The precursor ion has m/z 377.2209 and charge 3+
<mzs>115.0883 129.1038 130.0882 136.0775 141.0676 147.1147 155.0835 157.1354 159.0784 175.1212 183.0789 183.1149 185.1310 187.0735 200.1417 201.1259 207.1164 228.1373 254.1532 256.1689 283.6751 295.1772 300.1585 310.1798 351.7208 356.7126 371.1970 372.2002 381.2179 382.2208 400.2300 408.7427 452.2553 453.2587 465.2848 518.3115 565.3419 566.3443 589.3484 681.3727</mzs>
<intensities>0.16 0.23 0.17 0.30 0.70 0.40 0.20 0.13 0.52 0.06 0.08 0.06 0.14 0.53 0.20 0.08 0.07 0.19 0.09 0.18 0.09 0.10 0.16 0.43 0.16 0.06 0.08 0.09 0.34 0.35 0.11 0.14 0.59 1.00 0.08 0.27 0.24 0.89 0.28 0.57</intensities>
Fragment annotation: [(147.11, "y1 +K"), (518.31, "y4 +TNR"), (589.35, "y5 +A"), (295.18, "y5++"), (351.72, "y6++ +L"), (408.74, "y7++ +N"), (465.28, "y8++ +L"), (129.10, "y1-H2O"), (130.09, "y1-NH3"), (183.08, "b2-H2O")]
Suggested sequence: EALNLATNRK (near certain)
Calculated mass: 1128.6251 Da
Measured neutral mass: 1128.641 Da
Order not fixed by the main ion series: E1-A2, T7-R9
Another precursor seems to contribute: ADIAAYK (2+, m/z 376.21): b2 187.07, b3 300.16, y2 310.18, b4 371.20, y3 381.22, y4 452.26, y5 565.34

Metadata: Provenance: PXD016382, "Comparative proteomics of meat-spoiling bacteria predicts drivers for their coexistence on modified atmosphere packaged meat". Recorded for this sample: material: bacterial cells; medium: meat simulation medium; time: exponential growth phase. Proteolysis was carried out with trypsin. The mass spectrometer used was Q Exactive HF-X, with HCD as the fragmentation method.